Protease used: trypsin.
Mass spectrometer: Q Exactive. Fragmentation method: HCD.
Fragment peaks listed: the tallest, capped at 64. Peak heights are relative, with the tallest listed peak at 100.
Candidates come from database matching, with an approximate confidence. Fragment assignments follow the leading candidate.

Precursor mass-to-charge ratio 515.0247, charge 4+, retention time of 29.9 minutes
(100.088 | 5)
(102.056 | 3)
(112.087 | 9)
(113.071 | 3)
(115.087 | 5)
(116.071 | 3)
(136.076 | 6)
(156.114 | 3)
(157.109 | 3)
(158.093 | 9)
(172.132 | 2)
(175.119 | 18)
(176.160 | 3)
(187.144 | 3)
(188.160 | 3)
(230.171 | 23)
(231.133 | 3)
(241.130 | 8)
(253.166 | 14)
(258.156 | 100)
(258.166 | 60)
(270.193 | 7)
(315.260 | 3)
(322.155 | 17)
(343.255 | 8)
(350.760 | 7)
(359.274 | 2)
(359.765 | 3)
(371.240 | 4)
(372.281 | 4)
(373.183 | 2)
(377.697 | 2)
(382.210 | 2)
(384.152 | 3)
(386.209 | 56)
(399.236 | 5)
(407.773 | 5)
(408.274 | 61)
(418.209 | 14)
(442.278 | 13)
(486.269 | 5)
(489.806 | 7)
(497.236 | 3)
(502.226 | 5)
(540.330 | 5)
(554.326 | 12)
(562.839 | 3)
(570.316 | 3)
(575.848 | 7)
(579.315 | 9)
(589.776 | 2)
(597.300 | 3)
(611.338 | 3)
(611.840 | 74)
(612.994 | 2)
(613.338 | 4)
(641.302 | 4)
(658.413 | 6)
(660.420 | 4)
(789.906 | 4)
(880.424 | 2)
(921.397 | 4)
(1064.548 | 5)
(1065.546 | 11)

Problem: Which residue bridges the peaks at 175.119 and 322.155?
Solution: The spacing comes out at 147.036. That corresponds to methionine (M) with oxidation, residue mass 147.035.

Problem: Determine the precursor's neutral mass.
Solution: Using (m/z − 1.00728) × 4, the mass is 2056.070 Da.

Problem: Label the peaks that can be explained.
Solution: 102.056 is imm(E) | 112.087 is imm(R-NH3) | 136.076 is imm(Y) | 157.109 is y1-H2O | 158.093 is y1-NH3 | 175.119 is y1 | 230.171 is tag ion | 258.156 is y2-CH4SO | 315.260 is a1 | 322.155 is y2 | 343.255 is b1 | 350.760 is b2++ | 373.183 is y3-CH4SO | 386.209 is y6-CH4SO++ | 399.236 is internal-LRE | 408.274 is b3++ | 418.209 is y6++ | 489.806 is b4++ | 502.226 is y4-CH4SO | 554.326 is b5++ | 579.315 is b10+++ | 611.840 is b6++

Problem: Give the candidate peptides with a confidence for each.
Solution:
- [TMT6plex]-LK[TMT6plex]DYEDLREDM[Oxidation]R - 99%

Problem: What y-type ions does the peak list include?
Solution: y1, y2 and y6.